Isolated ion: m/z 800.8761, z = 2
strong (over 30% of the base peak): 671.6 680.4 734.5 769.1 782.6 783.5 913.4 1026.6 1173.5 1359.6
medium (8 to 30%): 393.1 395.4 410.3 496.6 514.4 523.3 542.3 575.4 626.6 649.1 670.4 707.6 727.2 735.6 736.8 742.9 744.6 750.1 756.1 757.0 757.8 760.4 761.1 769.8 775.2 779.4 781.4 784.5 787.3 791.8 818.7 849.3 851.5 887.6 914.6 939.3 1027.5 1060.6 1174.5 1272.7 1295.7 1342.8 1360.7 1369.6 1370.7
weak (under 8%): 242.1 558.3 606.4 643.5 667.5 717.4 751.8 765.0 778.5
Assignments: 242.1 is b2, 410.3 is b4-H2O, 523.3 is y4, 558.3 is b5-NH3, 575.4 is b5, 670.4 is b6-H2O or y5, 680.4 is y11 2+, 744.6 is y12 2+, 781.4 is y6-NH3, 791.8 is precursor-H2O 2+, 913.4 is y7, 914.6 is y7 iso1, 1026.6 is y8, 1027.5 is y8 iso1, 1173.5 is y9, 1174.5 is y9 iso1, 1272.7 is y10, 1359.6 is y11, 1360.7 is y11 iso1, 1369.6 is b11, 1370.7 is b11 iso1
Likeliest peptide: IQSVM(+15.99)IDQM(+15.99)QYGR
Est. probability: 99%
Chemical formula: C66H109N19O23S2; Precursor error: -0.5 ppm; Bond coverage: 8 of 12; Precursor neutral mass: 1599.738 Da

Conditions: Protein digestion was performed with trypsin. Peptide fragmentation: CID. Fragment masses are of low resolution, good to about 0.5 m/z.